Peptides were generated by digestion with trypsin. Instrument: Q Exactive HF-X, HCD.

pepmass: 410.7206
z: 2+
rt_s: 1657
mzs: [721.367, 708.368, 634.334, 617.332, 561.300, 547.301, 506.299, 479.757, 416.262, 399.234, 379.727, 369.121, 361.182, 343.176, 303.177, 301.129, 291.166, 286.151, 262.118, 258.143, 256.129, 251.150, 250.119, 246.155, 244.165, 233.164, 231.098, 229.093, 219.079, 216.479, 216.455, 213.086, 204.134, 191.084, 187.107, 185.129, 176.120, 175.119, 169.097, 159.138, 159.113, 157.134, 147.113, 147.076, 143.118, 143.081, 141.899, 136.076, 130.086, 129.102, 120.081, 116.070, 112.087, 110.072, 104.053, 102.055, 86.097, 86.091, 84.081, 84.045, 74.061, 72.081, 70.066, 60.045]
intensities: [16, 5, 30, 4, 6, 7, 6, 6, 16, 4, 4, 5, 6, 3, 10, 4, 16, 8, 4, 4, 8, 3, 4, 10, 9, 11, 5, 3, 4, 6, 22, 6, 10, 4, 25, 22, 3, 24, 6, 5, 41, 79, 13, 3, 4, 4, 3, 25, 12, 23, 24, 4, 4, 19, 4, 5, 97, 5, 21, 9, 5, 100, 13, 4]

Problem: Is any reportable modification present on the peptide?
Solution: None.

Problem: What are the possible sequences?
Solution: VSSMLQR 0.99

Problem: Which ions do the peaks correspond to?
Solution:
175.119  y1
303.177  y2
416.262  y3
547.301  y4
634.334  y5
721.367  y6
361.182  y6(2+)
187.107  b2
286.151  y2-17
399.234  y3-17
169.097  b2-18
256.129  b3-18
159.113  a2
191.084  int. SM-28
219.079  int. SM
60.045  S immonium
72.081  V immonium
84.045  Q-17 immonium
86.097  L/I immonium
104.053  M immonium
112.087  R-17 immonium
176.120  y1 M+1

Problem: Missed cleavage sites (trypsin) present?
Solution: It has none.